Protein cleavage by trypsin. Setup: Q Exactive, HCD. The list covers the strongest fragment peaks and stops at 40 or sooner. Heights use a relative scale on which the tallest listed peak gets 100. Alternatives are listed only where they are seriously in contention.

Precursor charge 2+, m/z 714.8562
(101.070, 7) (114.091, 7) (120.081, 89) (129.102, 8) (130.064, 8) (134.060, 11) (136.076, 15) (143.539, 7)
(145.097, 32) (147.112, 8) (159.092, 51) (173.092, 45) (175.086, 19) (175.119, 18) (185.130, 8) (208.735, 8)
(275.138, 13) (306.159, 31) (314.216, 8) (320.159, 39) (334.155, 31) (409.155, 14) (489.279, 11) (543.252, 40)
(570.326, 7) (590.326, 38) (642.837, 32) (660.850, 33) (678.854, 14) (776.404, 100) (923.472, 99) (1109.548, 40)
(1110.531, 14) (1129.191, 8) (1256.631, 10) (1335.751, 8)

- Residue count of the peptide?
  It has 11 residues.

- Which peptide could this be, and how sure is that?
  TAFWFWTTNVR, probability 99%

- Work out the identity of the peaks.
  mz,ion
776.404,y6
923.472,y7
120.081,F immonium
159.092,W immonium
173.092,b2
1109.548,y8
320.159,b3
590.326,y5
145.097,a2
306.159,int. FW-28
334.155,int. FW
175.119,y1
489.279,y4
1256.631,y9

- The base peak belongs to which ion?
  m/z 776.404: y6, the last 6 residues (WTTNVR), charge 1+.

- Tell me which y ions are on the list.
  y1, y4, y5, y6, y7, y8 and y9.

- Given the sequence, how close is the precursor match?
  Theoretical m/z 714.8566; mass error -0.5 ppm.